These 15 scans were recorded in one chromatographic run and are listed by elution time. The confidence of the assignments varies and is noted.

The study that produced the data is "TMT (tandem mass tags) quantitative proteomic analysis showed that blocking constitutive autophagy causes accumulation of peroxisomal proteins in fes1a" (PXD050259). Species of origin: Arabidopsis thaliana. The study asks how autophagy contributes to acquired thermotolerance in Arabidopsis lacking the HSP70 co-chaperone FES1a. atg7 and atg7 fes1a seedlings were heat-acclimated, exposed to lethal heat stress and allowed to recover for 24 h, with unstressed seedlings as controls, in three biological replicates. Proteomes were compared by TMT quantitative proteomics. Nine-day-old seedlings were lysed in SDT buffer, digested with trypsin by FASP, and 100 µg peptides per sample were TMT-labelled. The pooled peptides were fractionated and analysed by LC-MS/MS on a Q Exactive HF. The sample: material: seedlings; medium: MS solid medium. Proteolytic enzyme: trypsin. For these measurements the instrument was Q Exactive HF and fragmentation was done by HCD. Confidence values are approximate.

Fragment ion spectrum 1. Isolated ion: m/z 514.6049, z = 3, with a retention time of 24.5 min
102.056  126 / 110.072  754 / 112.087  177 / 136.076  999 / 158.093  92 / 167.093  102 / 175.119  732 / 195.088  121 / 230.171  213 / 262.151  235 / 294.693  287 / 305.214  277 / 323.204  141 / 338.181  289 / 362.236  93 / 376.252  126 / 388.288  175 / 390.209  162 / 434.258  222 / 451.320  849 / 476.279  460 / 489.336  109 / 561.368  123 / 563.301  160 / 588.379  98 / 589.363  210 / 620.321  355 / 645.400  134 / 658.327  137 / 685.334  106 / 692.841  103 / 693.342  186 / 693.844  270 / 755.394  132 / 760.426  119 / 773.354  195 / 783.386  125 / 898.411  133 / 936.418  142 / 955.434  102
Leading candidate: (tmtpro)-GNLYDEQSRR
How sure: 99%
Other candidates: n/a
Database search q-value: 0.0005
Observed mass: 1540.793 Da
Stretches of unproven order: Y4-D5, E6-R9
Peak assignments: {"175.119": "y1 +R", "338.181": "y5^2", "362.236": "b1 +(tmtpro)-G", "476.279": "b2 +N", "589.363": "b3 +L", "158.093": "y1-NH3", "658.327": "y5-NH3", "773.354": "y6-NH3", "936.418": "y7-NH3", "561.368": "a3", "102.056": "imm E", "112.087": "imm R-NH3", "136.076": "imm Y", "305.214": "tag ion"}

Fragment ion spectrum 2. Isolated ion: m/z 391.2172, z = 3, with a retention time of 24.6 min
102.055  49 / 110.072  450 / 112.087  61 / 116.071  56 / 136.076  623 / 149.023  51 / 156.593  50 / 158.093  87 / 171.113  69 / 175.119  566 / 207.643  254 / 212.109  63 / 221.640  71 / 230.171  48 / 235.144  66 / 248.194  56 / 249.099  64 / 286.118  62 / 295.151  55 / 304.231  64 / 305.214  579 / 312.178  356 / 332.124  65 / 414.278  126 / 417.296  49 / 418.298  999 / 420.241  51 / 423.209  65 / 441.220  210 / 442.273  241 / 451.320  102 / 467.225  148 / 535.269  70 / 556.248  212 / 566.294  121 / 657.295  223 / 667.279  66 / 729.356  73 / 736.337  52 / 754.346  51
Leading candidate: (tmtpro)-LPTDEHR
How sure: 99%
Other candidates: n/a
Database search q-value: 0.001
Observed mass: 1170.630 Da
Stretches of unproven order: none
Peak assignments: {"175.119": "y1 +R", "312.178": "y2 +H", "156.593": "y2^2", "441.220": "y3 +E", "556.248": "y4 +D", "657.295": "y5 +T", "754.346": "y6 +P", "418.298": "b1 +(tmtpro)-L", "158.093": "y1-NH3", "295.151": "y2-NH3", "423.209": "y3-H2O", "212.109": "y3-H2O^2", "736.337": "y6-H2O", "102.055": "imm E", "110.072": "imm H", "112.087": "imm R-NH3", "305.214": "tag ion"}

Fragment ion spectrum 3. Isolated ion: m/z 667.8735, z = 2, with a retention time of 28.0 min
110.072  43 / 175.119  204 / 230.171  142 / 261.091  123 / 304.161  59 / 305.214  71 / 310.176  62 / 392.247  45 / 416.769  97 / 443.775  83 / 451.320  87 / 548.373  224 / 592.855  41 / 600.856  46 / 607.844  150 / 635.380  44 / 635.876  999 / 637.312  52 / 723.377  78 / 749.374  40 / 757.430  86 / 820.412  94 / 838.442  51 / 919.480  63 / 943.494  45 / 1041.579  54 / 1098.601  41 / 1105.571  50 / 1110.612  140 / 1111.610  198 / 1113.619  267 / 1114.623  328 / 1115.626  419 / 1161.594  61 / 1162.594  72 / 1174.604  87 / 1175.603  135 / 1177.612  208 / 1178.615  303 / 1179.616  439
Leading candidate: (tmtpro)-SGEGNAVLQR
How sure: 90%
Other candidates: n/a
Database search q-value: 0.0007
Observed mass: 1333.732 Da
Stretches of unproven order: G2-E3, G4-N5, L8-Q9
Peak assignments: {"175.119": "y1 +R", "757.430": "y7", "943.494": "y9 +GE", "392.247": "b1 +(tmtpro)-S", "749.374": "b5", "820.412": "b6 +A", "919.480": "b7 +V", "305.214": "tag ion"}

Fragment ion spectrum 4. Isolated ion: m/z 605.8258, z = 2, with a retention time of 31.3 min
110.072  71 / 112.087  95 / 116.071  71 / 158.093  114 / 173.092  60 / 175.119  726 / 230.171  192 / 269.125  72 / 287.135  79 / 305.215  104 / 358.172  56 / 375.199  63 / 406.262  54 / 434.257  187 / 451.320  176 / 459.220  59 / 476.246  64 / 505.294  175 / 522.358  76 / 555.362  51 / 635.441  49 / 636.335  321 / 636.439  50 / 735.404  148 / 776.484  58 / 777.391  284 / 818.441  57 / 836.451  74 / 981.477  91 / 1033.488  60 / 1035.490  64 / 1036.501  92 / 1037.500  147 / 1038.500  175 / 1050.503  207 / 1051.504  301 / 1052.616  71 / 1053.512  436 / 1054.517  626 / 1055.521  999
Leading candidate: (tmtpro)-EAMVTAER
How sure: 99%
Other candidates: n/a
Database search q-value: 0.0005
Observed mass: 1209.637 Da
Stretches of unproven order: A6-E7
Peak assignments: {"175.119": "y1 +R", "375.199": "y3 +AE", "476.246": "y4 +T", "777.391": "y7 +AMV", "434.257": "b1 +(tmtpro)-E", "505.294": "b2 +A", "636.335": "b3 +M", "735.404": "b4 +V", "836.451": "b5 +T", "158.093": "y1-NH3", "287.135": "y2-NH3", "358.172": "y3-NH3", "459.220": "y4-NH3", "818.441": "b5-H2O", "406.262": "a1", "112.087": "imm R-NH3", "305.215": "tag ion"}

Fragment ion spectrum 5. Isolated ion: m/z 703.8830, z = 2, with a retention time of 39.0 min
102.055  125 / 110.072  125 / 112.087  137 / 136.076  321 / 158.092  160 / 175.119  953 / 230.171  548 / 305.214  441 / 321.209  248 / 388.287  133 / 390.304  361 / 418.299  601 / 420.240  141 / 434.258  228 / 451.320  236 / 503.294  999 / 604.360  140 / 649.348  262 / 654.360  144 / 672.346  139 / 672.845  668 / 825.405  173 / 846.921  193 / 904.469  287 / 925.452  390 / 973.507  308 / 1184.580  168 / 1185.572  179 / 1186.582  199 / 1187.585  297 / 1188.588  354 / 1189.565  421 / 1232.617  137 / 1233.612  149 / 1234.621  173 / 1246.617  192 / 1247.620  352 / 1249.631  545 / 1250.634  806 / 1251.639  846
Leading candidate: (tmtpro)-EGINADQLSR
How sure: 90%
Other candidates: n/a
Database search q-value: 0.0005
Observed mass: 1405.751 Da
Stretches of unproven order: G2-I3, N4-D6, Q7-S9
Peak assignments: {"175.119": "y1 +R", "503.294": "y4 +QLS", "973.507": "y9", "434.258": "b1 +(tmtpro)-E", "604.360": "b3 +GI", "904.469": "b6 +NAD", "158.092": "y1-NH3", "102.055": "imm E", "112.087": "imm R-NH3", "305.214": "tag ion"}

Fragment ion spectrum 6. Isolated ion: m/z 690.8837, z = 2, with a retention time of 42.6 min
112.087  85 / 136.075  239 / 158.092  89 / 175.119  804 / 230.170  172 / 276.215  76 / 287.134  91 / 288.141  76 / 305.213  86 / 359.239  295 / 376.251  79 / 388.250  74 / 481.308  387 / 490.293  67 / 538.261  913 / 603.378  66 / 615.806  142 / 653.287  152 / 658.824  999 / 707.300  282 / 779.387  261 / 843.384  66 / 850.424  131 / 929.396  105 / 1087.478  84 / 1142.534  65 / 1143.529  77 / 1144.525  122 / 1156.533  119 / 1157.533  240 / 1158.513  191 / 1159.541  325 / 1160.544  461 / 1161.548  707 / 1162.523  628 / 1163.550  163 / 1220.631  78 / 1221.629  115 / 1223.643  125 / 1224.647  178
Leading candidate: (tmtpro)-ATTETVDALR
How sure: 65%
Other candidates: n/a
Observed mass: 1379.753 Da
Peak assignments: {"175.119": "y1 +R", "359.239": "y3 +AL", "376.251": "b1 +(tmtpro)-A", "158.092": "y1-NH3", "112.087": "imm R-NH3", "305.213": "tag ion"}
Looks chimeric with: (tmtpro)-M(ox)FEDAYER, charge 2, m/z 690.82; its peaks: y4 538.261, y5 653.287, b4 843.384, y7 929.396

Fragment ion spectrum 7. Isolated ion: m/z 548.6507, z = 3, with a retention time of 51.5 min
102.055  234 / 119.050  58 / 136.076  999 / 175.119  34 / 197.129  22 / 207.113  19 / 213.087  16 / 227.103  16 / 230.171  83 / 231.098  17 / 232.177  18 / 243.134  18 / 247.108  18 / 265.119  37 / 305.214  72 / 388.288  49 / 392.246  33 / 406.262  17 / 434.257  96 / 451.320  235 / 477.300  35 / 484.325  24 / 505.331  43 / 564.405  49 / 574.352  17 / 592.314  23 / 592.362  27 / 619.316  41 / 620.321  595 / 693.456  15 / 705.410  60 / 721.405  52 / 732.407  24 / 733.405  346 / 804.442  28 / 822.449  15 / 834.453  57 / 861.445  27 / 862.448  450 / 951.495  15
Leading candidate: (tmtpro)-SISETEELK(tmtpro)
How sure: 90%
Other candidates: n/a
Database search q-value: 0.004
Observed mass: 1642.930 Da
Stretches of unproven order: none
Peak assignments: {"451.320": "y1 +K(tmtpro)", "564.405": "y2 +L", "392.246": "b1 +(tmtpro)-S", "505.331": "b2 +I", "592.362": "b3 +S", "721.405": "b4 +E", "822.449": "b5 +T", "951.495": "b6 +E", "574.352": "b3-H2O", "804.442": "b5-H2O", "102.055": "imm E", "305.214": "tag ion"}

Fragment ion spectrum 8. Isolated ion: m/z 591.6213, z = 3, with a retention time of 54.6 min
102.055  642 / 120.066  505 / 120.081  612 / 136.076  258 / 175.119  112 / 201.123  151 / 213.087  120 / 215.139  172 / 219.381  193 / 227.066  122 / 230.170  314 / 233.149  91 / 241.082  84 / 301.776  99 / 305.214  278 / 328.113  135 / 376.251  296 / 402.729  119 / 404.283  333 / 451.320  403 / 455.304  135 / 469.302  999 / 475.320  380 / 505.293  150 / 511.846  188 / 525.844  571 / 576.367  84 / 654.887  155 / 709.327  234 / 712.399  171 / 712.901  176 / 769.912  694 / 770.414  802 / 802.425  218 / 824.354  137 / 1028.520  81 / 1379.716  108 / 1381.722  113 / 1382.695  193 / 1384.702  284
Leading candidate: (tmtpro)-VAPDDFDSSC(cam)TRV
How sure: 90%
Other candidates: n/a
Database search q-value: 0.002
Observed mass: 1771.842 Da
Stretches of unproven order: P3-D5, S8-V13
Peak assignments: {"709.327": "y6", "824.354": "y7 +D", "404.283": "b1 +(tmtpro)-V", "475.320": "b2 +A", "802.425": "b5 +PDD", "120.081": "imm F", "305.214": "tag ion"}

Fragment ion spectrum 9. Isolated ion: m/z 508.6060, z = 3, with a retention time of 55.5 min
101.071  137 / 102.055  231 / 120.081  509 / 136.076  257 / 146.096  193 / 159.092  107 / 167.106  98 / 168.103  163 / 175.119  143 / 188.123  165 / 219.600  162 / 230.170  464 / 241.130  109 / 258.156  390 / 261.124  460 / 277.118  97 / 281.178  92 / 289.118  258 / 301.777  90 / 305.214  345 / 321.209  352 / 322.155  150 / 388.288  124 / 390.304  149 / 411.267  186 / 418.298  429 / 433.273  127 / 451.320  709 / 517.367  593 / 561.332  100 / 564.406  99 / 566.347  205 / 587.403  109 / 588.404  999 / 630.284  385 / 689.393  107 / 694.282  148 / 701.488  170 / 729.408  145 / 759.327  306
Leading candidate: (tmtpro)-IVAIEGAEDM(ox)R
How sure: 99%
Other candidates: n/a
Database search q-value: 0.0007
Observed mass: 1522.796 Da
Stretches of unproven order: G6-D9
Peak assignments: {"175.119": "y1 +R", "322.155": "y2 +M(ox)", "694.282": "y6", "418.298": "b1 +(tmtpro)-I", "517.367": "b2 +V", "588.404": "b3 +A", "701.488": "b4 +I", "258.156": "y2-CH4SO", "630.284": "y6-CH4SO", "759.327": "y7-CH4SO", "390.304": "a1", "102.055": "imm E", "305.214": "tag ion"}

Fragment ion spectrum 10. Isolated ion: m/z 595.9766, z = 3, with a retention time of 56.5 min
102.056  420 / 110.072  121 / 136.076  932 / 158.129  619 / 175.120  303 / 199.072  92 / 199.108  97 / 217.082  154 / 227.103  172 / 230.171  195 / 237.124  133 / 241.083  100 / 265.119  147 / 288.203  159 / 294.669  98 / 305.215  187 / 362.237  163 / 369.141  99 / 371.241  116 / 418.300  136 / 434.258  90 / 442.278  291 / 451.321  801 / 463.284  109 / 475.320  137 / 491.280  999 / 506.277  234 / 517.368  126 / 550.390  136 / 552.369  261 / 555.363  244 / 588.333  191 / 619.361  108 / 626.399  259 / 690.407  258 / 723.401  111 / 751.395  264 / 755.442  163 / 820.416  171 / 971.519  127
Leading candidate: (tmtpro)-GEPYSEEAIALM(ox)R
How sure: 90%
Other candidates: n/a
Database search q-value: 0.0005
Observed mass: 1784.908 Da
Stretches of unproven order: S5-A8, A10-M12
Peak assignments: {"175.120": "y1 +R", "506.277": "y4 +ALM(ox)", "619.361": "y5 +I", "362.237": "b1 +(tmtpro)-G", "491.280": "b2 +E", "588.333": "b3 +P", "751.395": "b4 +Y", "371.241": "y3-CH4SO", "442.278": "y4-CH4SO", "555.363": "y5-CH4SO", "626.399": "y6-CH4SO", "755.442": "y7-CH4SO", "971.519": "y9-CH4SO", "820.416": "b5-H2O", "463.284": "a2", "723.401": "a4", "102.056": "imm E", "136.076": "imm Y", "305.215": "tag ion"}

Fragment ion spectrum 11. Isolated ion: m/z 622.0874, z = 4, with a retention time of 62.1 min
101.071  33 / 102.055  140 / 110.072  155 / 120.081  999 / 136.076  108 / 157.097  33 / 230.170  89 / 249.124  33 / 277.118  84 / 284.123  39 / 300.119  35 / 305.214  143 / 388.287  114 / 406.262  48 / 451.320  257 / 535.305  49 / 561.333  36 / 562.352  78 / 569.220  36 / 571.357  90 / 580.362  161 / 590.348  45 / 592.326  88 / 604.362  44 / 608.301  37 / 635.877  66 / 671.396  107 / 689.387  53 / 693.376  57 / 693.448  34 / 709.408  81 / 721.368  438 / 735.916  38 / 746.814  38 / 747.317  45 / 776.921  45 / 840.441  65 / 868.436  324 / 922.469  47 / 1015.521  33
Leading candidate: (tmtpro)-TEGEFFEAEK(tmtpro)EEK(tmtpro)
How sure: 99%
Other candidates: n/a
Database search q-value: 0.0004
Observed mass: 2484.320 Da
Stretches of unproven order: none
Peak assignments: {"451.320": "y1 +K(tmtpro)", "580.362": "y2 +E", "709.408": "y3 +E", "571.357": "y4^2 +K(tmtpro)", "635.877": "y5^2 +E", "671.396": "y6^2 +A", "735.916": "y7^2 +E", "406.262": "b1 +(tmtpro)-T", "535.305": "b2 +E", "592.326": "b3 +G", "721.368": "b4 +E", "868.436": "b5 +F", "562.352": "y2-H2O", "693.376": "a4", "840.441": "a5", "249.124": "internal EF-CO", "277.118": "internal EF", "102.055": "imm E", "120.081": "imm F", "305.214": "tag ion"}

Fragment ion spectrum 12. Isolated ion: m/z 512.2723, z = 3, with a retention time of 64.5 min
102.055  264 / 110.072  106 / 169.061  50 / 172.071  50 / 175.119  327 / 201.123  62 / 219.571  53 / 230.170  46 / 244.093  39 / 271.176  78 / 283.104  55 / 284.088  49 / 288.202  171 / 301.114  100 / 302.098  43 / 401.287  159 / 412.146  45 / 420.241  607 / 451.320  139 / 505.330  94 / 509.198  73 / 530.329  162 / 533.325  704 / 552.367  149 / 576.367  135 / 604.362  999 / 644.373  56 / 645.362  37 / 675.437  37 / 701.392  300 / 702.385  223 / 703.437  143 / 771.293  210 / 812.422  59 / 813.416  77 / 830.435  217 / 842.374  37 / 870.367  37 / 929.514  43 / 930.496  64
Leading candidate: (ac)-AEEHFDVLTK(tmtpro)
How sure: 90%
Other candidates: n/a
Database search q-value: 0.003
Observed mass: 1533.795 Da
Stretches of unproven order: A1-H4, F5-D6
Peak assignments: {"451.320": "y1 +K(tmtpro)", "552.367": "y2 +T", "509.198": "b4", "771.293": "b6 +FD", "870.367": "b7 +V", "702.385": "y9-H2O^2", "102.055": "imm E", "110.072": "imm H"}
Looks chimeric with: (tmtpro)-DLAVEGNEIIR, charge 3, m/z 511.62; its peaks: y1 175.119, y2 288.202, y3 401.287, y4 530.329, b2 533.325, b3 604.362, y5 644.373, y6 701.392, y7 830.435

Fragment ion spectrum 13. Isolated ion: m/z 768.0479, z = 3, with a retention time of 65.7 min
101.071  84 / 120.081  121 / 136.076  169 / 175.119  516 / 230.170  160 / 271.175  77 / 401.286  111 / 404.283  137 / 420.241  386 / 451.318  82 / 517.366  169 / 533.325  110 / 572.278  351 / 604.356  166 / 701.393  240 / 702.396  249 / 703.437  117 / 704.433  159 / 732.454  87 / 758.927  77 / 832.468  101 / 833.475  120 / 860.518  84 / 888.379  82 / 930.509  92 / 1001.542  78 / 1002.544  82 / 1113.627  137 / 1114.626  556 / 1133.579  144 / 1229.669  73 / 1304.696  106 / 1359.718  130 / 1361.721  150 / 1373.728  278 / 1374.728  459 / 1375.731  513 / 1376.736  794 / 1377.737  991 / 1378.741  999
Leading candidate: (tmtpro)-VLSQQIDYYSNDPNADR
How sure: 90%
Other candidates: n/a
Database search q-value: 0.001
Taxon: Arabidopsis thaliana
Observed mass: 2301.122 Da
Stretches of unproven order: S3-Q4, I6-Y9, S10-D12, P13-D16
Peak assignments: {"175.119": "y1 +R", "572.278": "y5", "888.379": "y8 +SND", "404.283": "b1 +(tmtpro)-V", "517.366": "b2 +L", "732.454": "b4 +SQ", "860.518": "b5 +Q", "101.071": "imm Q", "136.076": "imm Y"}
Looks chimeric with: (tmtpro)-DLAVEGNEIIR, charge 2, m/z 766.93; its peaks: y3 401.286, b2 533.325, y6 701.393, b5 832.468, y10 1113.627

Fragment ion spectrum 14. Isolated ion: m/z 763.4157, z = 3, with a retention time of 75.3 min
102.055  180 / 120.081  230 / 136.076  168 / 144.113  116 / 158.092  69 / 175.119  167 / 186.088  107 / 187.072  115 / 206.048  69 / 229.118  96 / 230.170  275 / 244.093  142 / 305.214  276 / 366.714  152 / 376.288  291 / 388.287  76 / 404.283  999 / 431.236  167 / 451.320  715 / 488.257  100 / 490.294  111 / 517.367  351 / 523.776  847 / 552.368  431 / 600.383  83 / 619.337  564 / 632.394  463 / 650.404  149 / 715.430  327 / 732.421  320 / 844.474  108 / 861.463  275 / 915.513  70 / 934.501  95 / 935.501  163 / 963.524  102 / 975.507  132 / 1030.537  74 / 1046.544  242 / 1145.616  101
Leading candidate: (tmtpro)-GQELENAVLDAEYTK(tmtpro)
How sure: 99%
Other candidates: n/a
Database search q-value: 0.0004
Observed mass: 2287.225 Da
Stretches of unproven order: G1-Q2
Peak assignments: {"451.320": "y1 +K(tmtpro)", "552.368": "y2 +T", "715.430": "y3 +Y", "844.474": "y4 +E", "915.513": "y5 +A", "1030.537": "y6 +D", "490.294": "b2 +(tmtpro)-GQ", "619.337": "b3 +E", "732.421": "b4 +L", "861.463": "b5 +E", "975.507": "b6 +N", "1046.544": "b7 +A", "1145.616": "b8 +V", "102.055": "imm E", "136.076": "imm Y", "305.214": "tag ion"}

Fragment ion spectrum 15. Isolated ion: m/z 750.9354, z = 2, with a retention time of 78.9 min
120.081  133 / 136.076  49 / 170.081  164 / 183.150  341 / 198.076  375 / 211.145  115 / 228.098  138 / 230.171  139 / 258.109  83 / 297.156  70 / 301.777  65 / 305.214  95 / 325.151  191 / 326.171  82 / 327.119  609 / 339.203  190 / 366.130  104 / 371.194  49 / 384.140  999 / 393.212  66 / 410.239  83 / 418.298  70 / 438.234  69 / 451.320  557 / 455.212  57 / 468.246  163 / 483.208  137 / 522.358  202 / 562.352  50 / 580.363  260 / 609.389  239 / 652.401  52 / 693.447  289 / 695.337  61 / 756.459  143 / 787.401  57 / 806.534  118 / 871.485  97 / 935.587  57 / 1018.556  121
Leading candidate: (ac)-ANPIQEILEK(tmtpro)
How sure: 50%
Other candidates: (ac)-ANPIQEIIEK(tmtpro) 50%
Observed mass: 1499.856 Da
Peak assignments (first sequence): {"451.320": "y1 +K(tmtpro)", "580.363": "y2 +E", "693.447": "y3 +L", "806.534": "y4 +I", "228.098": "b2 +(ac)-AN", "325.151": "b3 +P", "438.234": "b4 +I", "695.337": "b6 +QE", "562.352": "y2-H2O", "297.156": "a3", "410.239": "a4", "339.203": "internal PIQ", "371.194": "internal IQE", "468.246": "internal PIQE", "305.214": "tag ion"}